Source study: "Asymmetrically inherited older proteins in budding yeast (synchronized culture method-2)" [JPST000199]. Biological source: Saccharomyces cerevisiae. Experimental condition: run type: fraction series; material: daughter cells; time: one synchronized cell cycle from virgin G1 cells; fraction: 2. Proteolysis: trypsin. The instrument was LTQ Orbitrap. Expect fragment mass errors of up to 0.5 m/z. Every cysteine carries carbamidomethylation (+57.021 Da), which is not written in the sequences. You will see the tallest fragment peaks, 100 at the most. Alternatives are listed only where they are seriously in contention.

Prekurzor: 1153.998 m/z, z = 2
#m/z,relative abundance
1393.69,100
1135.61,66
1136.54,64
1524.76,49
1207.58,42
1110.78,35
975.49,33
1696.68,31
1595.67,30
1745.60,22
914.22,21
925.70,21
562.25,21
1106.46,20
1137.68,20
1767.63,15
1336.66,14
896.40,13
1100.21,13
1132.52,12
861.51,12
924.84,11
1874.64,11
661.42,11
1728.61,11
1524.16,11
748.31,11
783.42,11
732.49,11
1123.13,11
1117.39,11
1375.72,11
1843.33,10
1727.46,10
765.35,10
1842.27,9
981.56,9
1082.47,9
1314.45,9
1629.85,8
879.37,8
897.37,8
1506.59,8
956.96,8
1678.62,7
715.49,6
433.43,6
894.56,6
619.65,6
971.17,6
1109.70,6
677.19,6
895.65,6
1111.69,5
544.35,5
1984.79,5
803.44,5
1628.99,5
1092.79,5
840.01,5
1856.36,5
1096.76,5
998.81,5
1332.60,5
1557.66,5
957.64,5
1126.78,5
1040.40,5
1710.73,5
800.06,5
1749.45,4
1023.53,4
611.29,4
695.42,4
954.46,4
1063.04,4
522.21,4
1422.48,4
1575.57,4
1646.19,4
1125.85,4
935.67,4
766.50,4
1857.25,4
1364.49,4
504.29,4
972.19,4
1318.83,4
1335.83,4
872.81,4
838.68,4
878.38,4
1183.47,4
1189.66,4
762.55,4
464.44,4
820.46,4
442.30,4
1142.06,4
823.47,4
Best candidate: FNDYATAMGETMNEAVEQTGK (99%)
Modified residues: none
Chemical formula: C96H147N25O37S2
Theoretical neutral mass: 2305.9831 Da
Bonds covered: 15 of 20
Protein: Lethal(2) giant larvae protein homolog SRO7 (SRO7, Q12038)
Location: 1004-1024
Measured neutral mass: 2305.981 Da
Stretches of unproven order: F1-N2, D3-Y4, Q18-K21
Matched peaks: 1393.69 (y13+), 1524.76 (y14+), 1207.58 (y11+), 975.49 (y9+), 1696.68 (y16+), 1595.67 (y15+), 1745.60 (b16+), 914.22 (b8+), 562.25 (y5+), 1106.46 (y10+), 1767.63 (y17+), 1336.66 (y12+), 896.40 (b8-H2O+), 1100.21 (b10+), 861.51 (y8+), 1874.64 (b17+), 661.42 (y6+), 783.42 (b7+), 732.49 (y7+), 1375.72 (y13-H2O+), 765.35 (b7-H2O+), 1082.47 (b10-H2O+), 1314.45 (b12-H2O+), 1506.59 (y14-H2O+), 1678.62 (y16-H2O+), 971.17 (b9+), 544.35 (y5-H2O+), 1984.79 (b18-H2O+), 1332.60 (b12+), 1557.66 (b14-H2O+), 1023.53 (y19++), 611.29 (b5+), 695.42 (b6-NH3+), 954.46 (b9-NH3+), 522.21 (b4-H2O+), 1575.57 (b14+), 766.50 (b7-H2O+ M+1), 972.19 (b9+ M+1), 1183.47 (b11-H2O+), 1189.66 (y11-H2O+)